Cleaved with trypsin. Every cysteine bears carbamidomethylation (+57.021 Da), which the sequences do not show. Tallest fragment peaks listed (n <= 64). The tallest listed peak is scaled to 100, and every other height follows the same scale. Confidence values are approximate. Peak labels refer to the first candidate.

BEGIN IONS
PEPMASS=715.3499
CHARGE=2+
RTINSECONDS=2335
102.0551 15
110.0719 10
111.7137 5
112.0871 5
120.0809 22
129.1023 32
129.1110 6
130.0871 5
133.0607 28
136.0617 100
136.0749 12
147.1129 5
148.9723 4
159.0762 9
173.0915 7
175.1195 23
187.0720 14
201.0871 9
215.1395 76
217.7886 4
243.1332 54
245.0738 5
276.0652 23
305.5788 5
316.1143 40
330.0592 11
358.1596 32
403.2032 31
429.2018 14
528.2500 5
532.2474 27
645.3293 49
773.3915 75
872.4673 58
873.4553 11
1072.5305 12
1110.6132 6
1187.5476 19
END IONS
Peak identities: immonium E = 102.06; immonium R-NH3 = 112.09; internal DA-CO = 159.08; internal AE-CO = 173.09; y1 = 175.12; internal DA = 187.07; internal AE = 201.09; a2 = 215.14; b2 = 243.13; internal ED = 245.07; internal EDA = 316.11; b3 = 358.16; y3 = 403.20; b4 = 429.20; y9-NH3^2 = 528.25; y4 = 532.25; y5 = 645.33; y6 = 773.39; y7 = 872.47; y9 = 1072.53; y10 = 1187.55
Assignment: LEDAEVQLENNR [0.99]
Modified residues: none; Chemical formula: C58H96N18O24; Theoretical neutral mass: 1428.6845 Da; Mass error: +0.5 ppm; Matched intensity: 67%; Cleavages seen: 9 of 11; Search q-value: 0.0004; Neutral mass: 1428.685 Da; Stretches of unproven order: L1-E2